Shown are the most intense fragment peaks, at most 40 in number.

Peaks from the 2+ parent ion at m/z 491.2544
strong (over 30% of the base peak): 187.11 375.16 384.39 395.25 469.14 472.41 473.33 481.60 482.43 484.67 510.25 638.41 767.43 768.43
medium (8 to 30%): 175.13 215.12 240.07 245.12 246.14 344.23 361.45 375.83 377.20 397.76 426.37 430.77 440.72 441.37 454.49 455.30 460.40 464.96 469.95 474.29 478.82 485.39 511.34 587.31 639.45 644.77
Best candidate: TLEKDGYR
How sure: very high
Other candidates: nothing close
PTMs: none | Theoretical neutral mass: 980.4927 Da | Precursor error: +1.6 ppm | Bonds covered: 6 of 7 | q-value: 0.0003 | Source protein: Uncharacterized protein YtmB (ytmB, O34365) | Location: 26-33 | Precursor neutral mass: 980.494 Da | Cleavage: one end was not made by the enzyme | Residues the ladder does not order: G6-Y7
Peak identities: {"y6": 767.43, "precursor-18(2+)": 482.43, "y5": 638.41, "a2": 187.11, "y3": 395.25, "y4": 510.25, "y6 M+1": 768.43, "y6(2+)": 384.39, "b4": 472.41, "b5": 587.31, "b2": 215.12, "y5 M+1": 639.45, "y7(2+)": 440.72, "y3-18": 377.20, "b4-17": 455.30, "b3": 344.23, "y4 M+1": 511.34, "y1": 175.13}

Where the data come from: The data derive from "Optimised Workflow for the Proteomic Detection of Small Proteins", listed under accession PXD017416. The sample derives from Bacillus subtilis subsp. subtilis str. 168. The sample: strain: 168 trp+; material: cells (intracellular proteins); extract: Arg-C digest; method: LTQ Orbitrap Elite, CID. Acquired with CID fragmentation. The fragment scans are low resolution (about ±0.5 m/z).